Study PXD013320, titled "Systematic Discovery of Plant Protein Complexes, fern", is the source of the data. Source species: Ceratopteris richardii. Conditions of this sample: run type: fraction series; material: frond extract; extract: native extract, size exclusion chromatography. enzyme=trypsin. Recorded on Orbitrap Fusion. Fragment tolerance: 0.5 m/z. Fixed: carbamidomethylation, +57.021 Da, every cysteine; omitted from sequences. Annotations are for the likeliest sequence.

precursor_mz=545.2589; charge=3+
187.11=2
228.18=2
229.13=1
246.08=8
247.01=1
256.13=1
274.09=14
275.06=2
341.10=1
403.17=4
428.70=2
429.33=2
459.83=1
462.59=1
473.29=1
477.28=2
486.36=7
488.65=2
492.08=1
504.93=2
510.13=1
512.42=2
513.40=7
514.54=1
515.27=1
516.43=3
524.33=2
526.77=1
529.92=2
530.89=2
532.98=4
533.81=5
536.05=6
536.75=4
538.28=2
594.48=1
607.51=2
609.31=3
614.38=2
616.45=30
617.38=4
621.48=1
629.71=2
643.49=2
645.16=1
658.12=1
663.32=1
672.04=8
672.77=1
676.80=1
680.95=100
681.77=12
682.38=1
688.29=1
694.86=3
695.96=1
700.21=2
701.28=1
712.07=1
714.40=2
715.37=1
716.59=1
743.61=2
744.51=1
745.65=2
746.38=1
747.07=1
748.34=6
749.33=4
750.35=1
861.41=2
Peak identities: 428.70 = y8(2+), 486.36 = y9(2+), 616.45 = y11(2+), 680.95 = y12(2+), 274.09 = b2, 403.17 = b3, 694.86 = b12(2+), 228.18 = y2-18, 246.08 = y2 or a2
First choice: SWEFLDLEHSSGAR, near certain
Elemental formula: C72H104N20O24 | Theoretical neutral mass: 1632.7532 Da | Backbone bonds with an ion: 5 of 13 | From protein: Uncharacterized protein (KP509_02G062000, A0A8T2V9J3) | Residues: 117-130 | Taxon: Ceratopteris richardii | Order not shown by the fragments: S1-W2, F4-L5, L7-G12, A13-R14